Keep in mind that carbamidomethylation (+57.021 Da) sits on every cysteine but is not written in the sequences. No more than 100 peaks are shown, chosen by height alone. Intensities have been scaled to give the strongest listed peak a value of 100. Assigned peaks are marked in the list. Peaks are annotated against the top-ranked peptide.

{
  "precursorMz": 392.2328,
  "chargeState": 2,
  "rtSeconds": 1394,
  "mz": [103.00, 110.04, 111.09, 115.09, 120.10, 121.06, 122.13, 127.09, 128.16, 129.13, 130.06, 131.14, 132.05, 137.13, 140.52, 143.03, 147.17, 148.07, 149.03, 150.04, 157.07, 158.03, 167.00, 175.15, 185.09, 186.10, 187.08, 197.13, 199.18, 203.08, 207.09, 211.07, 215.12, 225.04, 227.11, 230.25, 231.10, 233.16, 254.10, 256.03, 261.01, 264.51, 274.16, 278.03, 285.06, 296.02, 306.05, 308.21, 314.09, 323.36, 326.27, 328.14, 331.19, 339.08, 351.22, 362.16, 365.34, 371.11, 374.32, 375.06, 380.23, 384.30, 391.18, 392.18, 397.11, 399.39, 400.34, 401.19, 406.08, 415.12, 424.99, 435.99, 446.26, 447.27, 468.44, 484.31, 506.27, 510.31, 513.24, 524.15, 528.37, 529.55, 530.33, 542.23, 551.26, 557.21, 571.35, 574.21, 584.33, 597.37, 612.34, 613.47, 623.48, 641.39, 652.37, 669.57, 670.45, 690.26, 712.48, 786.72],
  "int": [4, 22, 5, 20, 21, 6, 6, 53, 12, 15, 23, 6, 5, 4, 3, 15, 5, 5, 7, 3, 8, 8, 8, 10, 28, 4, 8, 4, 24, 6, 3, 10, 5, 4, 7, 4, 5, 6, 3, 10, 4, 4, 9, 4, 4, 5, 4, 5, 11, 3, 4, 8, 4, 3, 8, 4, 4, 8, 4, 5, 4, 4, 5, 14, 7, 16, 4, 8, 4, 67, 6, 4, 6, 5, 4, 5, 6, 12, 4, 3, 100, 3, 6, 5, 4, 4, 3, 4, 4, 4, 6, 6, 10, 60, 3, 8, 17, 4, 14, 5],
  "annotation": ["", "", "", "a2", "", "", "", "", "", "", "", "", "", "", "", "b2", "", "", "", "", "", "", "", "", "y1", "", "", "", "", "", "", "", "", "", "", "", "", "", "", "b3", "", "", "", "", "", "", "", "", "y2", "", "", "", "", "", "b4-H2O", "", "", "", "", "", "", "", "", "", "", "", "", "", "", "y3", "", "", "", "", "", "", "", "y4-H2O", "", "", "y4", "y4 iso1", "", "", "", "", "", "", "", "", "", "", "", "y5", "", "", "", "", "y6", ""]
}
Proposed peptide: AALLTER(+10.01)
Confidence: very strong, 99%
Precursor error: -1.9 ppm | Cleavages seen: 6 of 6 | Observed mass: 782.451 Da

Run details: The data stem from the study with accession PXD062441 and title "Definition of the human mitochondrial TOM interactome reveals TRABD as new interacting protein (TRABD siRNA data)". The sample comes from Homo sapiens. Experimental condition: strain: HEK293 Flp-In T-REx; material: whole cell lysate; medium: SILAC DMEM high glucose with 10% dialyzed FBS; time: 72 h after siRNA transfection; silac mix: TRABD siRNA versus non-targeting siRNA. Proteins were proteolysed with trypsin. Fragmentation was carried out by HCD, with Orbitrap Ascend as the instrument. Fragment masses are of low resolution, good to about 0.5 m/z.